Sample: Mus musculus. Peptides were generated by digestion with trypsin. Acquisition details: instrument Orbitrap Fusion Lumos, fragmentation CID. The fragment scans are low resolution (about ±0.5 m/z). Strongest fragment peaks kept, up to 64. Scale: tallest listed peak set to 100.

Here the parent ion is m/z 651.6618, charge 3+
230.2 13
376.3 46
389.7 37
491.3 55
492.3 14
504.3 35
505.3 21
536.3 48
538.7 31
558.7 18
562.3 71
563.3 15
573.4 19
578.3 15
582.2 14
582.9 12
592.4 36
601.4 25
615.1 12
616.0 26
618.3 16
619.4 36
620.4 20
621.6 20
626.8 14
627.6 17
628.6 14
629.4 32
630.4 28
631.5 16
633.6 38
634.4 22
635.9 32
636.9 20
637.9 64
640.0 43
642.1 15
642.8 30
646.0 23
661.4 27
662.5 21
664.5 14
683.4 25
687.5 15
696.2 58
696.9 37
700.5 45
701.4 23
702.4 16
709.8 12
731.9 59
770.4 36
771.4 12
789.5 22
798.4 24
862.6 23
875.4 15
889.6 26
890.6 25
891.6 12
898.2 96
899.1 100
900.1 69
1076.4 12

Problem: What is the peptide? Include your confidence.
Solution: [TMT6plex]-NYRDNYQSFC[Carbamidomethyl]K[TMT6plex] (high)

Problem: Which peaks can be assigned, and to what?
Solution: {"y1": 376.3, "b4²⁺": 389.7, "y2": 536.3, "b7²⁺": 592.4, "b8²⁺": 635.9, "y3": 683.4, "b9²⁺": 709.8, "y4": 770.4, "y4 M+1": 771.4, "b10²⁺": 789.5}

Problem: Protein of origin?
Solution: Desmoplakin (Dsp, E9Q557), residues 902 to 912.

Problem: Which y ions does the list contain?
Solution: y1, y2, y3 and y4.